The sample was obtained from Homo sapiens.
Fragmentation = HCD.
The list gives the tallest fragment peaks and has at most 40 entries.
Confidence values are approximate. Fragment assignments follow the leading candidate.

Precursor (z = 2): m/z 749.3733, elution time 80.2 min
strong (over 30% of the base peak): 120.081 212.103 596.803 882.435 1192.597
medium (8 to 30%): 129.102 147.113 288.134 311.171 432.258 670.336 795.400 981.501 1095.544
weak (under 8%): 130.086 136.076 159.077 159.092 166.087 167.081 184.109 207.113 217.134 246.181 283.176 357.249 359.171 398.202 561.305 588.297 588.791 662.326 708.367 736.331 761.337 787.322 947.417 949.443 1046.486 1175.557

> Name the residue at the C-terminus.
Lysine (K).

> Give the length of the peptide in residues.
The peptide has 13 residues.

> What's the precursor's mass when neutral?
1496.732 Da = 2 × (m/z − 1.00728).

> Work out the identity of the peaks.
147.113: y1, 246.181: y2, 432.258: y3, 561.305: y4, 708.367: y5, 795.400: y6, 398.202: y6^2, 882.435: y7, 981.501: y8, 1095.544: y9, 1192.597: y10, 596.803: y10^2, 670.336: y11^2, 159.077: b2, 129.102: y1-H2O, 130.086: y1-NH3, 1175.557: y10-NH3, 288.134: b3-H2O, 184.109: int PN-CO, 212.103: int PN, 311.171: int PNV, 359.171: int FPN, 120.081: immonium F, 159.092: immonium W

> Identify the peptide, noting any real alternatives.
ASFPNVSSFEWVK (near certain, 99%)

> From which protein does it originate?
Prolyl endopeptidase-like (PREPL, Q4J6C6), residues 197 to 209.

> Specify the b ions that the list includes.
b2.